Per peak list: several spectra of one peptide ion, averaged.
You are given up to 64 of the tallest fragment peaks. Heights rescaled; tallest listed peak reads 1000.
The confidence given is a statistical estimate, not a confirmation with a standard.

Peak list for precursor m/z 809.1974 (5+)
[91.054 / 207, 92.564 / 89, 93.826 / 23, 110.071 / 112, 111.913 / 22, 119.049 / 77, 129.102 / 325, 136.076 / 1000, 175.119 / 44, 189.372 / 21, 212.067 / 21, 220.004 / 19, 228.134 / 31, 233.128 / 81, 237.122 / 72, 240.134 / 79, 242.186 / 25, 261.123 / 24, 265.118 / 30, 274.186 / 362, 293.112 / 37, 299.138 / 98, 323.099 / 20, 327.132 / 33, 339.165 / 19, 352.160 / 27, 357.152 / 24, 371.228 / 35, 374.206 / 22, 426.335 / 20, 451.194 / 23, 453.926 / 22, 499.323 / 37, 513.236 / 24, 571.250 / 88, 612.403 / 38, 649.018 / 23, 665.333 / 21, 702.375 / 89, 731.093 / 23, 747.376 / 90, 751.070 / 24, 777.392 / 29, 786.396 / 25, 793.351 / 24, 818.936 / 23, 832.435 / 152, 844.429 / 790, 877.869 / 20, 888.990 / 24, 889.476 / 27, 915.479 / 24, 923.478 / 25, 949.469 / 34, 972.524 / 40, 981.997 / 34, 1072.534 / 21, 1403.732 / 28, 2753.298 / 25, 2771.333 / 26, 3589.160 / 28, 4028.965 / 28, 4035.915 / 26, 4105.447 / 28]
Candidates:
1. LKKEIPDEVHVDPYLCTYYYEIN(deam)N(deam)QKPPFNDVR	highly likely, 90%
Theoretical neutral mass: 4040.9506 Da | Intensity explained: 69% | Bond coverage: 12 of 32 | Protein: Periplasmic oligopeptide-binding protein OppA (oppA, P23843) | Organism: Escherichia coli
Labelled peaks:
y1 175.12
y2 274.19
y6 747.38
y7 844.43
y8 972.52
b2 242.19
b4 499.32
b5 612.40
b12 1403.73
b12^2+ 702.38
b14^2+ 832.44
b15^2+ 888.99
b18^2+ 1072.53
b17-H2O^2+ 982.00
internal PY-CO 233.13
internal TY-CO 237.12
internal PY 261.12
internal TY 265.12
internal YE 293.11
internal YY-CO 299.14
internal YY 327.13
internal HVD 352.16
internal KEI 371.23
internal PYL 374.21
internal PPFND 571.25
immonium H 110.07
immonium Y 136.08

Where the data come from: In terms of species, the sample is from Escherichia coli. Fragmentation was carried out by HCD.